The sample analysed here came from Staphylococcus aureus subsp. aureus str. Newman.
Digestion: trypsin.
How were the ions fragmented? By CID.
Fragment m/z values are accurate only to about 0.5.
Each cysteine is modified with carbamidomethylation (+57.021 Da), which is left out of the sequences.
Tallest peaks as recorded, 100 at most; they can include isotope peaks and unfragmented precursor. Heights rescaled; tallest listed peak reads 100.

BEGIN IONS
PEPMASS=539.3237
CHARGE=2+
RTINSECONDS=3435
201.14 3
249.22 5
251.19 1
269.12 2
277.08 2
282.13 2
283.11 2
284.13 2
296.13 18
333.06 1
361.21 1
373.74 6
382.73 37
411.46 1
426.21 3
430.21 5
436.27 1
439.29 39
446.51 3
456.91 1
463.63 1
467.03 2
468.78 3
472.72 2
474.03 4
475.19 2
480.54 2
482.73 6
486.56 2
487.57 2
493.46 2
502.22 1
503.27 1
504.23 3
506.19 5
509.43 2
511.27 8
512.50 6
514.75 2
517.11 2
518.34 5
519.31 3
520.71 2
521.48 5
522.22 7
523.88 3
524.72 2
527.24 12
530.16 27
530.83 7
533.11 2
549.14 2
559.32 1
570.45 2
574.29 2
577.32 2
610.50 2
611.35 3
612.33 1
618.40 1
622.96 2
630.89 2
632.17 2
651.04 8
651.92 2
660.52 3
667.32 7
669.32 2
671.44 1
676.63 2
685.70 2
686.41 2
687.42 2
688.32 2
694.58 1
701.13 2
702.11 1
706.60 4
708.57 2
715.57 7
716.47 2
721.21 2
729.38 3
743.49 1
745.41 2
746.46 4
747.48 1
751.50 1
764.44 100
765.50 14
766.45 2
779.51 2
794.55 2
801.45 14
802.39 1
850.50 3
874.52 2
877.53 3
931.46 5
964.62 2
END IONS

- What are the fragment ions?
  284.13 y2, 511.27 y4, 667.32 y6, 764.44 y7, 382.73 y7^2, 877.53 y8, 439.29 y8^2, 201.14 b2, 794.55 b8, 931.46 b9, 296.13 b3-H2O, 530.16 precursor-H2O^2, 765.50 y7 M+1

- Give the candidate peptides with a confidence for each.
    LSLPGVNIHK - very high, 99%